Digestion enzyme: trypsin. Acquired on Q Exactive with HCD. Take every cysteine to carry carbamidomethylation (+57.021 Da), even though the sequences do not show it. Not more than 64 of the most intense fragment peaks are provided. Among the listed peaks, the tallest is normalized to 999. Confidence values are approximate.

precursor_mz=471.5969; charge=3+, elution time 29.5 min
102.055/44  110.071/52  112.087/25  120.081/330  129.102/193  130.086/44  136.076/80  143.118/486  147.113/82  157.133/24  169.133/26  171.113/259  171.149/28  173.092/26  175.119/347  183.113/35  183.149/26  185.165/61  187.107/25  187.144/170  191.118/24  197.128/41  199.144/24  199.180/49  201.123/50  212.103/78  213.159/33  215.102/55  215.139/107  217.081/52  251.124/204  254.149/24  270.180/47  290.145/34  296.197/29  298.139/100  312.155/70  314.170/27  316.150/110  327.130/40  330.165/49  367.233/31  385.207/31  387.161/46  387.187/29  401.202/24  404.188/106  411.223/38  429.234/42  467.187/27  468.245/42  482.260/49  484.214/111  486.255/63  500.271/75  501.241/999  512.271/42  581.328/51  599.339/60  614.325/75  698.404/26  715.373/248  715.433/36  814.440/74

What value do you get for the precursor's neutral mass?
1411.769 Da, found by subtracting 1.00728 from the m/z and multiplying the difference by 3.

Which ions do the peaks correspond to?
y1 +R 175.119 | y2 +D 290.145 | y3 +N 404.188 | y4 +P 501.241 | y4^2 251.124 | y5 +I 614.325 | y6 +T 715.373 | y7 +V 814.440 | b2 +AV 171.113 | b3 +V 270.180 | b4 +D 385.207 | b5 +T 486.255 | b6 +L 599.339 | b7 +V 698.404 | y3-NH3 387.161 | y4-NH3 484.214 | b5-H2O 468.245 | b6-H2O 581.328 | a2 143.118 | VV-CO internal 171.149 | VT-H2O internal 183.113 | LV-CO internal 185.165 | VD-CO internal 187.107 | TL-CO internal 187.144 | TL-H2O internal 197.128 | VV internal 199.144 | VT internal 201.123 | PN internal 212.103 | LV internal 213.159 | VD internal 215.102 | TL internal 215.139 | DT internal 217.081 | VDT-H2O internal 298.139 | DTL-H2O internal 312.155 | VVD internal 314.170 | VDT internal 316.150 | PND internal 327.130 | DTL internal 330.165 | VDTL internal 429.234 | imm. R-NH3 112.087

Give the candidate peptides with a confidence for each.
AVVDTLVTIPNDR
Chance of being right: 99%